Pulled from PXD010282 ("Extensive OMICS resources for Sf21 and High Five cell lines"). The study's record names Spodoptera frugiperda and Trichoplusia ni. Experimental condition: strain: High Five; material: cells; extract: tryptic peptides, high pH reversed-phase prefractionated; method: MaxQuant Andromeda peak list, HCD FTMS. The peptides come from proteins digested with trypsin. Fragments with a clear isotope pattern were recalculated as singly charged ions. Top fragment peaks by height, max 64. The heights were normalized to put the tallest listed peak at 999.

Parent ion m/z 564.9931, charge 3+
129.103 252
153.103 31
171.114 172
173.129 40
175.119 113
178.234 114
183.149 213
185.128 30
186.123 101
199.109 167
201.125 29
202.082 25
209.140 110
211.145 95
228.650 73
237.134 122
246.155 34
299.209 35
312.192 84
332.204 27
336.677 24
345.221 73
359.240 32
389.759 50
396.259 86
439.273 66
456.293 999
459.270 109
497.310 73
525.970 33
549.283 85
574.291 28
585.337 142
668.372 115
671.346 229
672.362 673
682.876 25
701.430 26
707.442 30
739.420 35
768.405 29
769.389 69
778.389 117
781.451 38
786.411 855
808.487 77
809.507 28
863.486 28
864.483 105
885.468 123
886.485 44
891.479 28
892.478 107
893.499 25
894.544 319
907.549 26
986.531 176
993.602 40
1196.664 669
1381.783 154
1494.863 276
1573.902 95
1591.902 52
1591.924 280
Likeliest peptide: TPIGKPLTVNSEPLAR
Match probability: 0.99
Modifications: none | Formula: C75H129N21O23 | Protein match: ATP synthase mitochondrial F1 complex assembly factor 2 (LOC113493295, A0A7E5VFC0) | Residues the ladder does not order: G4-K5, P6-L7
Ion assignments: 171.114 a2+, 173.129 int TV-CO, 175.119 y1+, 183.149 int PI-CO, 185.128 int LA, 186.123 int GK, 199.109 b2+, 201.125 int TV, 202.082 int NS, 211.145 int PI, 228.650 y4++, 246.155 y2+, 299.209 int IGK, 312.192 b3+, 345.221 b7-H2O++, 359.240 y3+, 396.259 int PIGK, 439.273 y4-NH3+, 456.293 y4+, 497.310 b5+, 585.337 y5+, 672.362 y6+, 682.876 y13-NH3++, 707.442 b7+, 739.420 y14-NH3++, 768.405 y7-H2O+, 769.389 y7-NH3+, 786.411 y7+, 808.487 b8+, 885.468 y8+, 907.549 b9+, 986.531 y9+, 1196.664 y11+, 1381.783 y13+, 1494.863 y14+, 1573.902 y15-H2O+, 1591.924 y15+